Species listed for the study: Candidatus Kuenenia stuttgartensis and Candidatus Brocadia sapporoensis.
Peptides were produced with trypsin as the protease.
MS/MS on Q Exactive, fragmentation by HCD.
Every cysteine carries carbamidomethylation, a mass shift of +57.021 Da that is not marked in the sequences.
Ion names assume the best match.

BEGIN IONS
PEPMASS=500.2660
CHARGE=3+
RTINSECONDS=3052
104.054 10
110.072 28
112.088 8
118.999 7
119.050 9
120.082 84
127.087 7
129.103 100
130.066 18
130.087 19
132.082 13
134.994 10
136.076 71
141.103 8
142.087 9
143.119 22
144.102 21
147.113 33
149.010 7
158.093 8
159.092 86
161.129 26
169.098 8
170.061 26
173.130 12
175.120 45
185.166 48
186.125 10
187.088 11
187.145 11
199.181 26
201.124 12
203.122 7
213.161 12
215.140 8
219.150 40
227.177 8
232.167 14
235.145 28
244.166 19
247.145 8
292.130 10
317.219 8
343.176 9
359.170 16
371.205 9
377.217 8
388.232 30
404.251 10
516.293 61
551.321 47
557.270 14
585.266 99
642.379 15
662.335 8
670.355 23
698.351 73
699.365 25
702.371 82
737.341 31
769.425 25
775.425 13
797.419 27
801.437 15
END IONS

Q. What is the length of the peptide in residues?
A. Length: 12 residues.

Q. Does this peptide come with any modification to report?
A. No modifications to list.

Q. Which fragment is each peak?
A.
175.120,y1 +R
388.232,y3 +NV
516.293,y4 +Q
702.371,y5 +W
801.437,y6 +V
359.170,b3 +SDR
585.266,b5 +PE
698.351,b6 +I
797.419,b7 +V
158.093,y1-17
371.205,y3-17
343.176,y5-17^2
557.270,a5
670.355,a6
769.425,a7
112.088,imm R-17
159.092,imm W

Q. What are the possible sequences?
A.
1) SDRPEIVWQNVR (0.99)

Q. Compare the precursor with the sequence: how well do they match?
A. Compared with the calculated m/z (500.2636), the error amounts to +4.9 ppm.

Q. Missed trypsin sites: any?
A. Zero.

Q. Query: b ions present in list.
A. b3, b5, b6 and b7.